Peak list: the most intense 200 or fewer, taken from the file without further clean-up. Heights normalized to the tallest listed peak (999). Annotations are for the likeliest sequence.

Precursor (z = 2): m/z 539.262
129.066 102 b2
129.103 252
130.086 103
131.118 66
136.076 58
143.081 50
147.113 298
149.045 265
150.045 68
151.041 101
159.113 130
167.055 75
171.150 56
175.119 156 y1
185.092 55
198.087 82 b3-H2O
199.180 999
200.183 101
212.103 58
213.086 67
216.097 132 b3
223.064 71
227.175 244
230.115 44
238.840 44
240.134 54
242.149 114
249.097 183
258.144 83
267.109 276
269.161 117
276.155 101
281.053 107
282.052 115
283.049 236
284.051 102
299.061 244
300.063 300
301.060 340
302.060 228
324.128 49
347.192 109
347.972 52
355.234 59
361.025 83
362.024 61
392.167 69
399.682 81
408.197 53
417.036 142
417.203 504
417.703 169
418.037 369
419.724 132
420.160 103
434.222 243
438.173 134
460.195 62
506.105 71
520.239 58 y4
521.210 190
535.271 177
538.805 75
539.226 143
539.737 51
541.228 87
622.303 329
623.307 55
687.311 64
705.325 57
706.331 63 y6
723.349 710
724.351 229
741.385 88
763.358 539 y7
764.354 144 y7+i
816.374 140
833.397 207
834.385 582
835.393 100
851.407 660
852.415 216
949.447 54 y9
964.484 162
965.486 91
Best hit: GASVGSVSEER 0.90
Mods: none
Share of listed intensity explained: 9%
Bond coverage: 6 of 10
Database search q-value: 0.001
Protein match: Peptidyl-prolyl cis-trans isomerase FKBP20-1 (FKBP20-1, Q9M2S7)
Location: 125-135
Taxon: Arabidopsis thaliana
Neutral mass: 1076.509 Da
Residues the ladder does not order: G1-A2, S6-V7, S8-E10
Likely interfering peptide: LLQTSTSAEK (2+), giving y1 147.11, b2 227.18, y2 276.16, y3 347.19, b3 355.23, y4 434.22, y5 535.27, y6 622.30, y7 723.35, y8 851.41

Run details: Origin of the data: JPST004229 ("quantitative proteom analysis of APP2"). The sample material stems from Arabidopsis thaliana. The digest was prepared with trypsin. Instrument used: Orbitrap Exploris 480. Fragmentation used: HCD.